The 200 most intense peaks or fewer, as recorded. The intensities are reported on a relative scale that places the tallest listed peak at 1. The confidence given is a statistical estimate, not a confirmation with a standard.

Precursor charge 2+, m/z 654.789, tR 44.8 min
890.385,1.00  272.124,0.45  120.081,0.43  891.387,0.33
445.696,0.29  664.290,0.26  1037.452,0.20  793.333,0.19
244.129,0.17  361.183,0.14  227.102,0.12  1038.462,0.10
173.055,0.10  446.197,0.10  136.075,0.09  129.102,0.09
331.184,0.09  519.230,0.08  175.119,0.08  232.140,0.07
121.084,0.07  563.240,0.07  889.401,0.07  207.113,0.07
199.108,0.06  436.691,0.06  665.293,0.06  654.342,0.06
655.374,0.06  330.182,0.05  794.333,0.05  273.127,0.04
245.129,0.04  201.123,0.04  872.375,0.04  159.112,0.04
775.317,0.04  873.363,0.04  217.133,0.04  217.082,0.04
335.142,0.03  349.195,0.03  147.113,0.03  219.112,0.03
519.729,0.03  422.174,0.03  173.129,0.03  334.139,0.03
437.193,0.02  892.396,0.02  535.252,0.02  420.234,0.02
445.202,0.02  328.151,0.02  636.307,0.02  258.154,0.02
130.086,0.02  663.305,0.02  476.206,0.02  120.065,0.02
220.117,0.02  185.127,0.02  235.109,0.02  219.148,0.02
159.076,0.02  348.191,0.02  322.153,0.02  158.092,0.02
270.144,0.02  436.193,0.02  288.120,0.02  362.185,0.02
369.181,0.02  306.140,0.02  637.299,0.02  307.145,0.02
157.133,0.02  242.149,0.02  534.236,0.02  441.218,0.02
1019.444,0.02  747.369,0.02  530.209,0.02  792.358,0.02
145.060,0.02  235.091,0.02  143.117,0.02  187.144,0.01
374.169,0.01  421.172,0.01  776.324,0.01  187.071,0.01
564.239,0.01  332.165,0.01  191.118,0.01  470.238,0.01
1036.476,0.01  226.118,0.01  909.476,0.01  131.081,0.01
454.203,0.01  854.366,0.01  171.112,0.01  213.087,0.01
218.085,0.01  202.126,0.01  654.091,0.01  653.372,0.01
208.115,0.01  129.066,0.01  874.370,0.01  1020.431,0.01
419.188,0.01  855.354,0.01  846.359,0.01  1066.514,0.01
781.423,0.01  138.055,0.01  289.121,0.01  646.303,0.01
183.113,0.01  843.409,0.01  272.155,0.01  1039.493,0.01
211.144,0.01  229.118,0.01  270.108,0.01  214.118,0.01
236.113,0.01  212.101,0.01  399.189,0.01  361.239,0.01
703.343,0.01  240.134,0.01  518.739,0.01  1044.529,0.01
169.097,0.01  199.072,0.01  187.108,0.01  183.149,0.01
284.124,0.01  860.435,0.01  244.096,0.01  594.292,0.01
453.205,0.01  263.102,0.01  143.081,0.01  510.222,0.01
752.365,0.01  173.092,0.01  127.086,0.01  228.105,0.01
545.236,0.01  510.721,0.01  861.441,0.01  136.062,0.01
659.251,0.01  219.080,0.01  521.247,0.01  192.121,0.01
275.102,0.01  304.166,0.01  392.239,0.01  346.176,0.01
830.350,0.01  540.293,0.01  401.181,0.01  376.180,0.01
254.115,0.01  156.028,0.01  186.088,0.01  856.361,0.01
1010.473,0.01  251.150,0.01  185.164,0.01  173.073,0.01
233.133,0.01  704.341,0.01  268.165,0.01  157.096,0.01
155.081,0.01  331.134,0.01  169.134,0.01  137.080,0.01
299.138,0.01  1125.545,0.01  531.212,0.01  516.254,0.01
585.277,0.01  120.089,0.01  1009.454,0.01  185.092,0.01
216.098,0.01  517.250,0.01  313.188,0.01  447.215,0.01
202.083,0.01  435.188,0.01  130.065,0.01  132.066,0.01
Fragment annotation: y1 +R (175.119), y2 +G (232.140), y3 +E (361.183), y4 +N[+0.9840] (476.206), y5 +S (563.240), y6 +T (664.290), y7 +E (793.333), y8 +P (890.385), y8(2+) (445.696), y9 +F (1037.452), y9(2+) (519.230), b2 +DG (173.055), b3 +V (272.124), b4 +F (419.188), y1-NH3 (158.092), y5-H2O (545.236), y7-H2O (775.317), y8-H2O (872.375), y8-NH3 (873.363), y8-H2O(2+) (436.691), y9-H2O (1019.444), y9-NH3 (1020.431), y9-H2O(2+) (510.222), b3-H2O (254.115), b4-H2O (401.181), a2 (145.060), a3 (244.129), GV-CO internal (129.102), GV internal (157.096), EG-CO internal (159.076), EG internal (187.071), PE-CO internal (199.108), FP-CO internal (217.133), PE internal (227.102), FP internal (245.129), GVF internal (304.166), PET internal (328.151), FPE internal (374.169), PETSN[+0.9840] internal (530.209), PETSN[+0.9840]E internal (659.251), Imm-F (120.081), Imm-F+i (121.084), PE internal+i (228.105), b3+i (273.127), y3+i (362.185), y8-H2O(2+)+i (437.193), y8(2+)+i (446.197), y9-H2O(2+)+i (510.721), y9(2+)+i (519.729), PETSN[+0.9840] internal+i (531.212), y5+i (564.239), y6+i (665.293), y7-H2O+i (776.324), y7+i (794.333), y8-NH3+i (874.370), y8+i (891.387), y8+2i (892.396), y9+i (1038.462)
Candidate sequences: {"DGVFPETSN[+0.9840]EGR": 0.99}
Mods: deamidation on N9
Calculated mass: 1307.5630 Da
Intensity explained: 70%
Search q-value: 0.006
Order not shown by the fragments: D1-G2

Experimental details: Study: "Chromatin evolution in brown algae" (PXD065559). Proteolysis was carried out with trypsin. Fragmentation method: HCD.